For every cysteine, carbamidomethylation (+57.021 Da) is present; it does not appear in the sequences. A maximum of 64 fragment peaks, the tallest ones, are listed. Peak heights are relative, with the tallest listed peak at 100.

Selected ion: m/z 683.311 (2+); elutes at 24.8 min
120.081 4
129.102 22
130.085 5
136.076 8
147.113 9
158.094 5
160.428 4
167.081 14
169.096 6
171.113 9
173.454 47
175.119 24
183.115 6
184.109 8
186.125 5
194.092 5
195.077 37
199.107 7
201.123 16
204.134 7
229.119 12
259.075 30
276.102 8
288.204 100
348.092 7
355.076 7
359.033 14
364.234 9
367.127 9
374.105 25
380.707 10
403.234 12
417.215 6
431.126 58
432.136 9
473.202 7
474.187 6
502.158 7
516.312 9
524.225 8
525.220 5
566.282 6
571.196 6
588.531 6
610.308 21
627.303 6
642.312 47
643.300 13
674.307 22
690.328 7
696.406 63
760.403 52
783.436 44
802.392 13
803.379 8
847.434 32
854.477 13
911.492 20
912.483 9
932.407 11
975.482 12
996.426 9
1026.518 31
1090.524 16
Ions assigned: y1 175.119; y2 288.204; y3 403.234; y4 516.312; y6 760.403; y6++ 380.707; y7 847.434; y9 975.482; y10 1090.524; b2 276.102; y1-NH3 158.094; y6-CH4SO 696.406; y7-CH4SO 783.436; y8-CH4SO 854.477; y9-CH4SO 911.492; y10-CH4SO 1026.518; b2-NH3 259.075; b3-NH3 374.105; b4-NH3 431.126; b5-NH3 502.158; precursor-H2O++ 674.307
Match: QM[Oxidation]DGASPM[Oxidation]LDLR, probability 50%; or QM[Oxidation]DGASPM[Oxidation]IDLR, probability 50%
Observed mass: 1364.607 Da

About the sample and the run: The sample was obtained from Fusobacterium nucleatum subsp. nucleatum ATCC 23726. Cleaved with trypsin. Spectra were acquired by HCD fragmentation; the instrument was Orbitrap Fusion.